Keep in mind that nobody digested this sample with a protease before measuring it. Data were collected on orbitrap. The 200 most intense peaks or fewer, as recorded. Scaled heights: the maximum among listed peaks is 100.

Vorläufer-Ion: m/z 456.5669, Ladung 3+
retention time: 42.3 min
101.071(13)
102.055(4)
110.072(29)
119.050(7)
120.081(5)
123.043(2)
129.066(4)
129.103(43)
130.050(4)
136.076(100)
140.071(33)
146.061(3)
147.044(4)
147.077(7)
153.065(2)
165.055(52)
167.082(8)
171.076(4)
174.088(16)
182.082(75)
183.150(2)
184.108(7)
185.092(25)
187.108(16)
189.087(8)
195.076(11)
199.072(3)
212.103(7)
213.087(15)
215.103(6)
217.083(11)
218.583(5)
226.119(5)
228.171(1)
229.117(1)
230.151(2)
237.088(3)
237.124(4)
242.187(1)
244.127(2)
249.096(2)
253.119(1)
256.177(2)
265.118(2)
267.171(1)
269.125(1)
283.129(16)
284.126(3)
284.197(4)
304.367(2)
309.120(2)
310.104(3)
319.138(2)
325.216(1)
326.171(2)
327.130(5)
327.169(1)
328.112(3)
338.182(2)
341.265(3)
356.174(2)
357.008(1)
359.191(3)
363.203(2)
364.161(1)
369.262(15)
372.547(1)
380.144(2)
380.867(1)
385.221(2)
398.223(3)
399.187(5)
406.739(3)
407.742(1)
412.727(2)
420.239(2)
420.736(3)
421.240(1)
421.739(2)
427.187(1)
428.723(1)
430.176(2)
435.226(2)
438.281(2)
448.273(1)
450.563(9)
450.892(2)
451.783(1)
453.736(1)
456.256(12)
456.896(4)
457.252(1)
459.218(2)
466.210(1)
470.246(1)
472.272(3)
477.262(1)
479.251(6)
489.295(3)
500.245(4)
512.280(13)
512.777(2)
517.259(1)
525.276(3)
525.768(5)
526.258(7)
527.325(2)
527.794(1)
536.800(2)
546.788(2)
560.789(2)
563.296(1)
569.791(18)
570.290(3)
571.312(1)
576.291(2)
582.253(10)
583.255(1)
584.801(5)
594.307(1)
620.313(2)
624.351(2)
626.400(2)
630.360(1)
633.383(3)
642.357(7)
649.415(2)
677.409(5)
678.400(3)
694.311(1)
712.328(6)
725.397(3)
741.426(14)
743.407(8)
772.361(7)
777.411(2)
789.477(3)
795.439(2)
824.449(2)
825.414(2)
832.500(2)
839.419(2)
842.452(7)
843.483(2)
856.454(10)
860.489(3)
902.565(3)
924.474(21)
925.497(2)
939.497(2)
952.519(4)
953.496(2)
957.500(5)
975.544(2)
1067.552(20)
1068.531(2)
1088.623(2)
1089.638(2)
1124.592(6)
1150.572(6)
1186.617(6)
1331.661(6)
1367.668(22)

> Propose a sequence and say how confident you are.
* QTDVERIKDTY - near certain

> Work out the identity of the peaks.
101.071 a1; 102.055 immonium E; 136.076 immonium Y; 182.082 y1; 187.108 internal-DV-CO; 189.087 internal-TD-CO; 199.072 internal-TD-H2O; 212.103 b2-H2O; 213.087 b2-NH3; 215.103 internal-DV; 217.083 internal-TD; 229.117 internal-VE; 242.187 internal-IK; 265.118 y2-H2O; 283.129 y2; 327.130 b3-H2O; 328.112 b3-NH3; 356.174 b6-H2O 2+; 380.144 y3-H2O; 385.221 internal-VER; 398.223 y6 2+; 427.187 b4-NH3; 450.563 precursor-H2O 3+; 453.736 y7-H2O 2+; 477.262 b8-NH3 2+; 500.245 internal-DVER; 512.280 y8 2+; 512.777 y8 2+ iso1; 526.258 y4; 560.789 y9-H2O 2+; 569.791 y9 2+; 570.290 y9 2+ iso1; 584.801 b10-H2O 2+; 620.313 y10 2+; 712.328 b6-NH3; 795.439 y6; 825.414 b7-NH3; 842.452 b7; 924.474 y7; 952.519 b8-H2O; 953.496 b8-NH3; 1067.552 b9-H2O; 1068.531 b9-NH3; 1186.617 b10

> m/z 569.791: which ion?
Ion: y9 2+. m/z: 569.791. Corresponds to the last 9 residues (DVERIKDTY), charge 2+.

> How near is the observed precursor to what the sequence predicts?
theoretical_mz=456.5649; error=+4.4 ppm.

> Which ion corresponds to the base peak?
It is immonium Y at m/z 136.076: the immonium ion of tyrosine.

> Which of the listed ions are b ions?
b7 and b10.